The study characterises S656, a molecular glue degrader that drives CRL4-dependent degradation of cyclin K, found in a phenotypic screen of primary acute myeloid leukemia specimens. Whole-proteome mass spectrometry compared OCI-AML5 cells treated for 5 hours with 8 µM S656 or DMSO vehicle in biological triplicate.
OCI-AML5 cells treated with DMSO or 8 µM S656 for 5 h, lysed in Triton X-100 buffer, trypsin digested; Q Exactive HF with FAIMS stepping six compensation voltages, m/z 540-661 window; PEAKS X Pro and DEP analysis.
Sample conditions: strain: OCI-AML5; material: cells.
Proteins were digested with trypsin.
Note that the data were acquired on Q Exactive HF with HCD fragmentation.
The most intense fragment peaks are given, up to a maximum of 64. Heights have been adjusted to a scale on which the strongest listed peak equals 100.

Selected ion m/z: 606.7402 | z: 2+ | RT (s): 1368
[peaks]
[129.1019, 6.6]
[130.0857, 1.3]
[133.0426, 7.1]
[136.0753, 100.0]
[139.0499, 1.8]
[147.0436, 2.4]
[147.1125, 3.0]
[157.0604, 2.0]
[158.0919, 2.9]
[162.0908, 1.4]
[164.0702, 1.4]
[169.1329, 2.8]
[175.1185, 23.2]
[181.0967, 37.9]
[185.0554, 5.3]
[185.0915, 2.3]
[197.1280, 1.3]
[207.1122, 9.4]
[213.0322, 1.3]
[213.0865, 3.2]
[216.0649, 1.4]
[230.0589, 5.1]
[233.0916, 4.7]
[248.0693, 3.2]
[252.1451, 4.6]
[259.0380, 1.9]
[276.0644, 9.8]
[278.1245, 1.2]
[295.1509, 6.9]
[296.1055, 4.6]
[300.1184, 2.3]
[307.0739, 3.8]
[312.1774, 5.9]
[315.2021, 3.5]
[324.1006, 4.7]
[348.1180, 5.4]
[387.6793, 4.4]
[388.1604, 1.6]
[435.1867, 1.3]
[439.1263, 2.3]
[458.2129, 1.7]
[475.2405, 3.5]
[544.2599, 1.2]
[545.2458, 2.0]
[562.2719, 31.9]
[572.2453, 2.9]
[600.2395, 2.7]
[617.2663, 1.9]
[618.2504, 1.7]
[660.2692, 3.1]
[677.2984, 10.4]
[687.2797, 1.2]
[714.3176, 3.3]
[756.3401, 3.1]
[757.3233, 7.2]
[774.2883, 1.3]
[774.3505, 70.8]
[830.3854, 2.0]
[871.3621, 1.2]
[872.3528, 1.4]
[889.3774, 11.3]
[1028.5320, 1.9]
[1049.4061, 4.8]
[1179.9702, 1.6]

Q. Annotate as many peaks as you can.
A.
m/z 133.0426: immonium C(cam)
m/z 136.0753: immonium Y
m/z 158.0919: y1-NH3
m/z 175.1185: y1
m/z 185.0915: internal DP-CO
m/z 213.0865: internal DP
m/z 248.0693: internal C(cam)D-CO
m/z 276.0644: internal C(cam)D
m/z 295.1509: y2-NH3
m/z 296.1055: a2
m/z 300.1184: internal PDS
m/z 312.1774: y2
m/z 324.1006: b2
m/z 387.6793: y6++
m/z 388.1604: internal SYH
m/z 439.1263: b3
m/z 458.2129: y3-NH3
m/z 475.2405: y3
m/z 544.2599: y4-H2O
m/z 545.2458: y4-NH3
m/z 562.2719: y4
m/z 600.2395: internal PDSYH
m/z 660.2692: y5-NH3
m/z 677.2984: y5
m/z 756.3401: y6-H2O
m/z 757.3233: y6-NH3
m/z 774.3505: y6
m/z 871.3621: y7-H2O
m/z 872.3528: y7-NH3
m/z 889.3774: y7
m/z 1049.4061: y8

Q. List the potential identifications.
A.
* YC(cam)DPDSYHR | 99%

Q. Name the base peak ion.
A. The m/z 136.0753 peak is immonium Y, meaning the immonium ion of tyrosine.

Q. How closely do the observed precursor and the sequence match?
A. Theoretical m/z 606.7406; mass error -0.6 ppm.

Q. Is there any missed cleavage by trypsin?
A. The peptide contains none.